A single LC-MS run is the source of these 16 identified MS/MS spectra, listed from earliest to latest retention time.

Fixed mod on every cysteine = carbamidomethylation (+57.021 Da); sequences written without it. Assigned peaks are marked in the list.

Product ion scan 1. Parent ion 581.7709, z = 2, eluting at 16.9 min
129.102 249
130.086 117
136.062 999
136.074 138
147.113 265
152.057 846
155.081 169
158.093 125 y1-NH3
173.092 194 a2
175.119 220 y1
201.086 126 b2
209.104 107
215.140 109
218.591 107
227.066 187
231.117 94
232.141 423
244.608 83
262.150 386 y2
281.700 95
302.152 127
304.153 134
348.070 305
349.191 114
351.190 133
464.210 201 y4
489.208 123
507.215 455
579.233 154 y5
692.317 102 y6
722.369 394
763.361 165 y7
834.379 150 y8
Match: AEQAALDSDSR
How sure: very high, 99%

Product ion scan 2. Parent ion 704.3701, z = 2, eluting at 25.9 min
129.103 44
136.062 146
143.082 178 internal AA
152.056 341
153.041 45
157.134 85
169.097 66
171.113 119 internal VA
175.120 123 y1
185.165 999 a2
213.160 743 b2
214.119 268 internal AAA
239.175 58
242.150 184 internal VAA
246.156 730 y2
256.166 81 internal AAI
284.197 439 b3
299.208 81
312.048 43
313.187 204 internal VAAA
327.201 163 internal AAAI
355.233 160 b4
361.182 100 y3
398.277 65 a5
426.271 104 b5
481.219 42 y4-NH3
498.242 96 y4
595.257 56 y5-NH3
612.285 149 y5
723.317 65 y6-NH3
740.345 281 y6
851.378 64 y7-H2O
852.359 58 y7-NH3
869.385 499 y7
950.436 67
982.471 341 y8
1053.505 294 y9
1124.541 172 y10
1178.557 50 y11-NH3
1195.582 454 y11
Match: IVAAAIEQNHDAR
How sure: very high, 99%

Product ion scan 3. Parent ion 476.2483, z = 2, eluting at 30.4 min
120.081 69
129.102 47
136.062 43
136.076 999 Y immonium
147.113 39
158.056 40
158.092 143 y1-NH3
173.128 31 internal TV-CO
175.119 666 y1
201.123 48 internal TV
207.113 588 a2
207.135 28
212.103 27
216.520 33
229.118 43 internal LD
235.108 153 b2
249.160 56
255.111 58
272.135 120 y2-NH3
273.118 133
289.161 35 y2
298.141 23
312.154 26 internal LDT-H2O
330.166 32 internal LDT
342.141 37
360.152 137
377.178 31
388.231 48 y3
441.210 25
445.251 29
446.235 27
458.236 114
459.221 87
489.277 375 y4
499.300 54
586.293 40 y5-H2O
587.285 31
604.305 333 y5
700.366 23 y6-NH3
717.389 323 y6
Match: AYLDTVNR
How sure: very high, 99%

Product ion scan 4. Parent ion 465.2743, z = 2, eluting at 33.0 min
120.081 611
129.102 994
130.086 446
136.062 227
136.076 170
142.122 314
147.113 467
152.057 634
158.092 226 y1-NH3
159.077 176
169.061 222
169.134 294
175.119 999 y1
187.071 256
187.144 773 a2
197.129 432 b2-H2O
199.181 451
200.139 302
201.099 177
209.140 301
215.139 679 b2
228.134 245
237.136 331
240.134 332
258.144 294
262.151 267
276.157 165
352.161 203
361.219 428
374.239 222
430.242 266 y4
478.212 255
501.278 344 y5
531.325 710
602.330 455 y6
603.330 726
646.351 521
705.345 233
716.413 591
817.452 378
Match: ITITAGPTR
How sure: very high, 99%

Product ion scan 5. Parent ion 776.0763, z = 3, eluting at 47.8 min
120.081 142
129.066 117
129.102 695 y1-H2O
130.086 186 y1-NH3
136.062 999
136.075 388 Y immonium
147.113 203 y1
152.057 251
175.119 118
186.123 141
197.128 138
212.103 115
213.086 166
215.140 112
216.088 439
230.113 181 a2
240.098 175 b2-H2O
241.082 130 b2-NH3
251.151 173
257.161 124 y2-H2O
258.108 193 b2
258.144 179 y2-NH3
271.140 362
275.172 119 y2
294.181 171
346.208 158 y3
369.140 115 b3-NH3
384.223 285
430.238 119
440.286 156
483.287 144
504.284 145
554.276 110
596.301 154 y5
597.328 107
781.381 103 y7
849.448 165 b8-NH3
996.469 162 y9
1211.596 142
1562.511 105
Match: QEQGKPVVHLTLTNGQSYAQK
How sure: high, 90%

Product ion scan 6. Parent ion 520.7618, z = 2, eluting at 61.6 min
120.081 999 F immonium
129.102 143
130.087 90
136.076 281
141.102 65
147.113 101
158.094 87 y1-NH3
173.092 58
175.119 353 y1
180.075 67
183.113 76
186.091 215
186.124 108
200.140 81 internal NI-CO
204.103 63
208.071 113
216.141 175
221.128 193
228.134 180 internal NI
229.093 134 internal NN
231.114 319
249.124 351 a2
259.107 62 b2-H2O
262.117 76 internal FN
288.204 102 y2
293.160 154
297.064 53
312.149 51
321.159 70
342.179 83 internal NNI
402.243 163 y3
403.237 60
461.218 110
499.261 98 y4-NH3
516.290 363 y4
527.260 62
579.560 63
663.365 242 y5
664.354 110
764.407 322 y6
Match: EFTFNNIR
How sure: very high, 99%

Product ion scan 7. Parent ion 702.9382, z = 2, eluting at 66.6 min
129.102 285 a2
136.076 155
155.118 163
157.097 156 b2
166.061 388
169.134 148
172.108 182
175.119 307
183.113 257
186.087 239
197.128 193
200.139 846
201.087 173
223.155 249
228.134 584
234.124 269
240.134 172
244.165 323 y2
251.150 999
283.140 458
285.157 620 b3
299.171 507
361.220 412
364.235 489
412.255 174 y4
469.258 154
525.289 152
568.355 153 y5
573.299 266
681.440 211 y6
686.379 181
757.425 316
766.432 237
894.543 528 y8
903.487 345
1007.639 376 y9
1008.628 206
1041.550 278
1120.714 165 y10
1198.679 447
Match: VGQLLNVLRPAPK
How sure: very high, 99%
Further peaks fit a co-eluting peptide: NLAELSPGQPVVHLQHGVGR, 3+, precursor 703.38. Ions: y1 175.119, b2 228.134, b3 299.171, y5 525.289, y7 766.432, y8 903.487, y11 1198.679

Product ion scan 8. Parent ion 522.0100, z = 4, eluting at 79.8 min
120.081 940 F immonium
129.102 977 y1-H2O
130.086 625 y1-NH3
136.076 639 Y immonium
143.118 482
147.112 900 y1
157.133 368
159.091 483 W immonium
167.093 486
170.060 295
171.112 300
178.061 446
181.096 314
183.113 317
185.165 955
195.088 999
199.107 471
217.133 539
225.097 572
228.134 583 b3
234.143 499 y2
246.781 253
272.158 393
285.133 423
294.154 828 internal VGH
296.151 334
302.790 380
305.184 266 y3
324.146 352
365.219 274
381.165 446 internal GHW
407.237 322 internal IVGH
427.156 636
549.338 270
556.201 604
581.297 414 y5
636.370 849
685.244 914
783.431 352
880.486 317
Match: GAVIVGHWPTEGYHFEASK
How sure: high, 90%

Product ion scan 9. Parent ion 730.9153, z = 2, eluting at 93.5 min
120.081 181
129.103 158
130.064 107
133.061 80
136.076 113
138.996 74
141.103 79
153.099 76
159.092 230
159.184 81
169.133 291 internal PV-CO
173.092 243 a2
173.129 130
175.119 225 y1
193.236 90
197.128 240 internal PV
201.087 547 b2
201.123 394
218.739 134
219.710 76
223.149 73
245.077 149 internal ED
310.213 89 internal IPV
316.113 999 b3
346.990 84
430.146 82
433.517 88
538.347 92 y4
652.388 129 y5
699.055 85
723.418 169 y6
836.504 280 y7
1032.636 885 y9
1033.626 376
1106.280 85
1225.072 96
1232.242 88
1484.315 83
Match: AEDIPVLANHLLR
How sure: very high, 99%

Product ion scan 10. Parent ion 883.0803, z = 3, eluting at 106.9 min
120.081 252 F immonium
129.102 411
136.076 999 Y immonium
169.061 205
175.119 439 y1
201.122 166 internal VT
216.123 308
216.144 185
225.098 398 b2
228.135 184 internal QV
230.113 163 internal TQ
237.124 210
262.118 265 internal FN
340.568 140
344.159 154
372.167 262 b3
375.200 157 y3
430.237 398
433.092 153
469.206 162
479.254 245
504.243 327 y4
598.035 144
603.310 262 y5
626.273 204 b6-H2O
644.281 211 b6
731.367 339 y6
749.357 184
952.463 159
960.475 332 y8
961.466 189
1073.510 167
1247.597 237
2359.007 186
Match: SHFNASYTEVTYSSLTQQVEAER
How sure: high, 90%

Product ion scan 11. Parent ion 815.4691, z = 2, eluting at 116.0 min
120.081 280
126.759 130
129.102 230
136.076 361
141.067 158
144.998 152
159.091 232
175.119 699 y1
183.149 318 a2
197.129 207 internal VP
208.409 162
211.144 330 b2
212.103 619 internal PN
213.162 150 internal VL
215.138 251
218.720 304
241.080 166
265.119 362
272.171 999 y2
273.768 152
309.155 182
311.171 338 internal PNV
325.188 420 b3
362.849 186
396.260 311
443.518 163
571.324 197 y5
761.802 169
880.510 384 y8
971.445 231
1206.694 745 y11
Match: LPNVPTQPVLGIEPR
How sure: very high, 99%

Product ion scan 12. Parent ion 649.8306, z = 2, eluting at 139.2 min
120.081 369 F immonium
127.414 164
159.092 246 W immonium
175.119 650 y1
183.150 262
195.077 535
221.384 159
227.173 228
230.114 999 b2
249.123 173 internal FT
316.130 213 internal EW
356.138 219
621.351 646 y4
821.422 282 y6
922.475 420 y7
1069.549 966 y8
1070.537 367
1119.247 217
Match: TQFTAEWFLR
How sure: very high, 99%

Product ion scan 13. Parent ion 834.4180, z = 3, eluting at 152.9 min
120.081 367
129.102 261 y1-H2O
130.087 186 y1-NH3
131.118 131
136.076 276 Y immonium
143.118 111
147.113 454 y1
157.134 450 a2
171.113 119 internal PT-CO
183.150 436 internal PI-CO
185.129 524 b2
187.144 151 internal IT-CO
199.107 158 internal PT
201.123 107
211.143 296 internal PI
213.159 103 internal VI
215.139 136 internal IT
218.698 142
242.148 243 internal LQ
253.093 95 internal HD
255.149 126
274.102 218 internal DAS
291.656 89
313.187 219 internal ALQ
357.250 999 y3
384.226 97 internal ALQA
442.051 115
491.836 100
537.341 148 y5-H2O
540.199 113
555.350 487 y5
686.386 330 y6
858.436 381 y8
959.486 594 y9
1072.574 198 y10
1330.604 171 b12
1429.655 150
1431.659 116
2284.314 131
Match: IALQAMYHDASEVITGDMPTPIK
How sure: high, 90%

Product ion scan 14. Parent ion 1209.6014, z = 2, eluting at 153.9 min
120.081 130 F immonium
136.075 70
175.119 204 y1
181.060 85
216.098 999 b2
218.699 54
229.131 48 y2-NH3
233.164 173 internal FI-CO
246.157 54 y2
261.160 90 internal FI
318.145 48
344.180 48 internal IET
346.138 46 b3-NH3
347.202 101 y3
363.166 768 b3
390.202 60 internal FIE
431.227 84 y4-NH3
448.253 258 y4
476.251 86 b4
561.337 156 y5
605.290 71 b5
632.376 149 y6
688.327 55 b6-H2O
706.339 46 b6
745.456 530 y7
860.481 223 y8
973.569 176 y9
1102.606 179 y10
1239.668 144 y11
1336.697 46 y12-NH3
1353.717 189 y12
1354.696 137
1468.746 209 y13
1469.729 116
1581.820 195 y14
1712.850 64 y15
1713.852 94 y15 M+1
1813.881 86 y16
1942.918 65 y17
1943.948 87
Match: SQFIETMLDNHEIDLALTTAR
How sure: very high, 99%

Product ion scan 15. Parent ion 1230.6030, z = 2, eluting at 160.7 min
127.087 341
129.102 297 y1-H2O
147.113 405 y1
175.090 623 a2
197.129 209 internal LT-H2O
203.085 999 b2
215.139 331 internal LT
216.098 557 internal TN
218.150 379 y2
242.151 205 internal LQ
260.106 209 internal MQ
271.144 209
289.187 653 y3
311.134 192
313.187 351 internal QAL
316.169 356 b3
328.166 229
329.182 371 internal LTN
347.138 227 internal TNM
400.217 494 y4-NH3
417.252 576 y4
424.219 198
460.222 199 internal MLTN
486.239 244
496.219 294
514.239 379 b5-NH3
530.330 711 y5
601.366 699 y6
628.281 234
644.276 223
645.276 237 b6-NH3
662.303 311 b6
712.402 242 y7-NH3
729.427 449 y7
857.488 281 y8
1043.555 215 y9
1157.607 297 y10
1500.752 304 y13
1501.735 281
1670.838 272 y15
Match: AMLTNMQGIDLDNWQQALQAAK
How sure: very high, 99%

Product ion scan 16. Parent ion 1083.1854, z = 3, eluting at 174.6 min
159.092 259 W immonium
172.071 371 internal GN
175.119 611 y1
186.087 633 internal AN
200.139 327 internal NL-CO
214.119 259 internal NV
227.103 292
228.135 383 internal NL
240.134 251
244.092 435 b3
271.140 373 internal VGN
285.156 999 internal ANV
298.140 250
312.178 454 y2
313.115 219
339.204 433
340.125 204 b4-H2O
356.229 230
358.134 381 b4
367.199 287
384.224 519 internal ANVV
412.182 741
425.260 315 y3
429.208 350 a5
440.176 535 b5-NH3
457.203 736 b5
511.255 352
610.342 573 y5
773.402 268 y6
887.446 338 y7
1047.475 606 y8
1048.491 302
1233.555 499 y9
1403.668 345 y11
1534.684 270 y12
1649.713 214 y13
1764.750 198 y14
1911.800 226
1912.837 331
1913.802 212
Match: GDANVVGNLVGLNIFDDMGLWCNYGQLHR
How sure: very high, 99%

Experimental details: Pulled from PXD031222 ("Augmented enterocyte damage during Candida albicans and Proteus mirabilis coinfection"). The study covers Candida albicans and Proteus mirabilis HI4320. Sample details: strain: HI4320; medium: KBM cell culture medium; treatment: none (unconditioned medium); time: 5 h. The protein sample was treated with trypsin for digestion. Acquisition instrument: Q Exactive HF.